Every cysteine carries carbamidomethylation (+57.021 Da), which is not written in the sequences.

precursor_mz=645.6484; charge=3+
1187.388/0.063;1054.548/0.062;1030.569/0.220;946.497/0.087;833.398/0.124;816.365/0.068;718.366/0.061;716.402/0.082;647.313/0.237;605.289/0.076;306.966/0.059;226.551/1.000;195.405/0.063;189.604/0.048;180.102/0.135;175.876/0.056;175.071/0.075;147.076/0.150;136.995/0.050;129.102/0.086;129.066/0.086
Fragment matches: y5 (605.289) | y6 (718.366) | y7 (833.398) | y8 (946.497) | b2 (175.071) | y1-18 (129.102) | y7-17 (816.365) | a2 (147.076)
Best hit: SSGSSGPSGATIIDIEQNSK [high, 90%]
PTMs: none | Chemical formula: C78H131N23O34 | Monoisotopic mass: 1933.9229 Da | Mass error: +0.3 ppm | Explained intensity: 25% | Bonds covered: 5 of 19 | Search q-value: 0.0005 | Order taken from the database: G3-I12, E16-K20

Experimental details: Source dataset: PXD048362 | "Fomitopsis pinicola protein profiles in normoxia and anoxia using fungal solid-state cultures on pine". Species of origin: Fomitopsis pinicola. Protease used: trypsin. MS instrument: Orbitrap Exploris 480.